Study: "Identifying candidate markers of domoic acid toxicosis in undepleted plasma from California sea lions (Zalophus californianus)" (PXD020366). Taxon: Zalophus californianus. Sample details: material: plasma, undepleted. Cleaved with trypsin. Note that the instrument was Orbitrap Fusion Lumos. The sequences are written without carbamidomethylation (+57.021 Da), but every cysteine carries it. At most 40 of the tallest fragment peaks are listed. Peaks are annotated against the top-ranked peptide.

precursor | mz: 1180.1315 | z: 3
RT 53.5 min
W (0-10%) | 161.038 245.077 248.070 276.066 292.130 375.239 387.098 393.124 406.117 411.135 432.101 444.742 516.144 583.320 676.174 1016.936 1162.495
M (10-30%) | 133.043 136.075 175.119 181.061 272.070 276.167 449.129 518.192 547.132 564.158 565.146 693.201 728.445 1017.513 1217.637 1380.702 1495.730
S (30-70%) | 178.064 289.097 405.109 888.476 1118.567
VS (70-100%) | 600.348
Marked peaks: y1 +R at 175.12, y2 +T at 276.17, y3 +V at 375.24, y5 +PQ at 600.35, y6 +K at 728.45, y7 +C at 888.48, y7^2 at 444.74, y8 +E at 1017.51, y9 +T at 1118.57, y10 +V at 1217.64, y11 +Y at 1380.70, y12 +D at 1495.73, b2 +CQ at 289.10, b3 +C at 449.13, b4 +D at 564.16, b5 +E at 693.20, y5-17 at 583.32, b2-17 at 272.07, b3-17 at 432.10, b4-17 at 547.13, b5-17 at 676.17, a1 at 133.04, internal-DE at 245.08, internal-CS at 248.07, internal-CD at 276.07, internal-YQ at 292.13, internal-CDE-18 at 387.10, internal-CSY-18 at 393.12, internal-CDE at 405.11, internal-CSY at 411.14, internal-CDEL at 518.19, Imm-Y at 136.08
Top hit: CQCDELCSYYQSCCEDYVTECKPQVTR (confident, 99%)
Elemental formula: C142H216N40O54S6
Theoretical neutral mass: 3537.3710 Da
Bonds covered: 15 of 26
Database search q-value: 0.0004
Protein match: Vitronectin (VTN, A0A6J2FMH5)
Protein positions: 38-64
Observed mass: 3537.373 Da